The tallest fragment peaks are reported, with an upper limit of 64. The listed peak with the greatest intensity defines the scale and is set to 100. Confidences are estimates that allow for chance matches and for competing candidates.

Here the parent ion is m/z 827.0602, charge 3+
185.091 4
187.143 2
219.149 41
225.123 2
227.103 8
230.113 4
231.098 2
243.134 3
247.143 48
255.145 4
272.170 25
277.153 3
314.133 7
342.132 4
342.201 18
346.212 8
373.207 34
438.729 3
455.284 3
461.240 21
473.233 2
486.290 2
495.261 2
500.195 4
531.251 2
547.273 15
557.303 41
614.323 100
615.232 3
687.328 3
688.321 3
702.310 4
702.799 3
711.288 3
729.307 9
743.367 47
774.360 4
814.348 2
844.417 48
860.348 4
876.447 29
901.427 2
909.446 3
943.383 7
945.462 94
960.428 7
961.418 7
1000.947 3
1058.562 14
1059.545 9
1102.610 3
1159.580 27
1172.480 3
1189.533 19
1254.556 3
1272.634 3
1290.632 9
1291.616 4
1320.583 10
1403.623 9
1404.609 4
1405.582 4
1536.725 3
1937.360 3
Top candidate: FVVDPESGETQMTLTTEGPSTPR, 99%
Elemental formula: C105H167N27O40S | Precursor error: +0.1 ppm | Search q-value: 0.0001 | From protein: Serine/threonine-protein kinase/endoribonuclease IRE2 (ERN2, Q76MJ5) | Position in protein: 134-156 | Taxon: Homo sapiens | Neutral mass: 2478.159 Da
Interpreted peaks: 272.170 [y2], 557.303 [y5], 614.323 [y6], 743.367 [y7], 844.417 [y8], 945.462 [y9], 473.233 [y9²⁺], 1159.580 [y11], 1290.632 [y12], 247.143 [b2], 346.212 [b3], 461.240 [b4], 687.328 [b6], 774.360 [b7], 960.428 [b9], 1189.533 [b11], 1320.583 [b12], 255.145 [y2-NH3], 1272.634 [y12-H2O], 1403.623 [b13-H2O], 1404.609 [b13-NH3], 219.149 [a2], 185.091 [int(PS)], 227.103 [int(PE)], 230.113 [int(TQ)], 231.098 [int(ET)], 314.133 [int(PES)], 500.195 [int(PESGE)]

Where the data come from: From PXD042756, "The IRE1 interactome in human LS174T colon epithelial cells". The sample originates from Homo sapiens. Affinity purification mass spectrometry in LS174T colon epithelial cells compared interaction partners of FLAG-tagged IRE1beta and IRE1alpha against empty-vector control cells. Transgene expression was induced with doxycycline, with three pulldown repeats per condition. Doxycycline-induced IRE1-FLAG pulldown with anti-FLAG on streptavidin beads, on-bead trypsin digestion, Q Exactive Orbitrap LC-MS, label-free quantification. Recorded for this sample: strain: LS174T; material: colon epithelial cell line. Digestion was done with trypsin. Analysis was carried out on Q Exactive. Fragments with a clear isotope pattern were recalculated as singly charged ions.